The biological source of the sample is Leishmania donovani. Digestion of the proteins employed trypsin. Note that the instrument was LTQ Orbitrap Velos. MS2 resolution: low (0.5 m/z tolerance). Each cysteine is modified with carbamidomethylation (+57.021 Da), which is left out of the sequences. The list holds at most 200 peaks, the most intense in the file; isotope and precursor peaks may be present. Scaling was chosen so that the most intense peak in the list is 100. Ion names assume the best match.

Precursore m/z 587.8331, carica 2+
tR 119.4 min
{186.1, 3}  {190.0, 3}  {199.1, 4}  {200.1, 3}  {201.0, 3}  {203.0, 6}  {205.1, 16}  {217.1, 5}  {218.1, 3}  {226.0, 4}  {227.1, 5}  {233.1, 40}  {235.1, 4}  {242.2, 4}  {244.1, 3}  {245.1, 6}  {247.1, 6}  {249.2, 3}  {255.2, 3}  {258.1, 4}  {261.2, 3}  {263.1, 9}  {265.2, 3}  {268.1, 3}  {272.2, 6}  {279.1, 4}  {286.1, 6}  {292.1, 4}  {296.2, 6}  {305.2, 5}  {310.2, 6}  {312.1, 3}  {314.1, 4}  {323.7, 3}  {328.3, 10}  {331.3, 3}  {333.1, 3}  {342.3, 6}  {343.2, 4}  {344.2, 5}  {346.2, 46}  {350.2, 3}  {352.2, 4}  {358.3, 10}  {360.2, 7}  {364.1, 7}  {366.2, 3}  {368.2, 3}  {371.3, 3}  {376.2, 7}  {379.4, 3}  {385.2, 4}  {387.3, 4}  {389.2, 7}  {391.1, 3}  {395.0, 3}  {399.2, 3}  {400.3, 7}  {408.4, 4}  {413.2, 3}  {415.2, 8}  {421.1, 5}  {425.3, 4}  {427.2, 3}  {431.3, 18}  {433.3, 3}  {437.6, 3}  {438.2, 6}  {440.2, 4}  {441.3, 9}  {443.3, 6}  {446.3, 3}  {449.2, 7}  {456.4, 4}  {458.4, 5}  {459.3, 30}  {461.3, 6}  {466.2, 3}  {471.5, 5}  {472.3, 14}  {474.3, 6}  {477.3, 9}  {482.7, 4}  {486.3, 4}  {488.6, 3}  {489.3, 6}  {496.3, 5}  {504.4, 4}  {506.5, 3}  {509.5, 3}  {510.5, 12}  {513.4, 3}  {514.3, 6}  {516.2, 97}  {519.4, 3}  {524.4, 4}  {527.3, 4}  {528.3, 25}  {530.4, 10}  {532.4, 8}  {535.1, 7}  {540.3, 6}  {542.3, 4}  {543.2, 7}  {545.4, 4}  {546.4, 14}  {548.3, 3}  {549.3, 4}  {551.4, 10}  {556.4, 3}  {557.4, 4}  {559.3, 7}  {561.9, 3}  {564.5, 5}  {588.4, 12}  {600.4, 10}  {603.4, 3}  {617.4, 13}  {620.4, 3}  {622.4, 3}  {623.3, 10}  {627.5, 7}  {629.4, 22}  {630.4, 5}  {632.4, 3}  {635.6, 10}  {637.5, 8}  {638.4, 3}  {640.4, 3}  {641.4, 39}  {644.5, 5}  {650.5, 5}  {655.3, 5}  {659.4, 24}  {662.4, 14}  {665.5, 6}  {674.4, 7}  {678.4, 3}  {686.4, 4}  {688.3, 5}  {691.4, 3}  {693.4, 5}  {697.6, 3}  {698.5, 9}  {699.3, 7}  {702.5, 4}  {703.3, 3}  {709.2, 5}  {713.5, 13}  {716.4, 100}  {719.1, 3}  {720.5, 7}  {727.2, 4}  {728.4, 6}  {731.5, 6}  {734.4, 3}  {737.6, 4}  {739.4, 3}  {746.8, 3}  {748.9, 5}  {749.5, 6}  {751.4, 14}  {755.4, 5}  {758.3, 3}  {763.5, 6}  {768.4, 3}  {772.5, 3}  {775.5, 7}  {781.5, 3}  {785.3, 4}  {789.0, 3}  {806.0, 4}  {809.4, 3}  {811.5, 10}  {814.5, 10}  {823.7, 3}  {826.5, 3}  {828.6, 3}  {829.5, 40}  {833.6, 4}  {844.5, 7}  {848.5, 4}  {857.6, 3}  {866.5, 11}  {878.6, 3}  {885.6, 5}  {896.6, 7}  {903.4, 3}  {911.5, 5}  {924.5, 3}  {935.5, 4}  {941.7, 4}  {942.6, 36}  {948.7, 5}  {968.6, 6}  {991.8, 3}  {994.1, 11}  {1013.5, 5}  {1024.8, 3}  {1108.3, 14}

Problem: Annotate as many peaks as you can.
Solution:
a2 205.1
b2 233.1
y3 305.2
b3-H2O 328.3
b3 346.2
y8^2 415.2
a4 431.3
b4-H2O 441.3
b4 459.3
y5 516.2
b5-H2O 528.3
b5 546.4
y6 629.4
y6 iso1 630.4
b6-H2O 641.4
b6 659.4
y7-H2O 698.5
y7 716.4
y8-H2O 811.5
y8 829.5
y9 942.6

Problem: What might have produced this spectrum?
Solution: TMLLSIPNTGK, probability 0.99

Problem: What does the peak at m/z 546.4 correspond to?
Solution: The annotation at m/z 546.4 is b5, which stands for the first 5 residues (TMLLS), charge 1+.

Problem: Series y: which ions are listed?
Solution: y3, y5, y6, y7, y8 and y9.